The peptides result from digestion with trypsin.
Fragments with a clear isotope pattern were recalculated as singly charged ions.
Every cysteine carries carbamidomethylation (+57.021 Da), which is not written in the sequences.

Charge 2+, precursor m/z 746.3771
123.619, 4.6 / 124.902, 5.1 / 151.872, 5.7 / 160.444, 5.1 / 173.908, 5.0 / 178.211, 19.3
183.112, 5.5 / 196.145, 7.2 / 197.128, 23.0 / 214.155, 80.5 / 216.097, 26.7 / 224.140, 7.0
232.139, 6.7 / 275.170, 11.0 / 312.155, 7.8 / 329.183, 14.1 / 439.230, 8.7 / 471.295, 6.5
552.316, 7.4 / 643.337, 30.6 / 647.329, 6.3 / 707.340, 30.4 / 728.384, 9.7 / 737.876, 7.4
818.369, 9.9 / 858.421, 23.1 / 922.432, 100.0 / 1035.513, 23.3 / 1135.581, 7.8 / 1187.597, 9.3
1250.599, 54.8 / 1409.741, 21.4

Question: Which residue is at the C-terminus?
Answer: Lysine, written K.

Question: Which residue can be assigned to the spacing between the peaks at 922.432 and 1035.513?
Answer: The observed gap, 113.081, agrees with the residue mass of leucine or isoleucine (L/I), 113.084.

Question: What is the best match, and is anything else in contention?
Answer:
1. QISQISQGLM(ox)DQK - very high

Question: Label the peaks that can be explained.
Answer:
ion	m/z
a2	214.16
internal SQ	216.10
b2-H2O	224.14
y2	275.17
b3-NH3	312.16
b3	329.18
b4-H2O	439.23
b5-H2O	552.32
y6-CH4SO	643.34
y6	707.34
p-NH3^2	737.88
y7-NH3	818.37
y8	922.43
y9	1035.51
y11	1250.60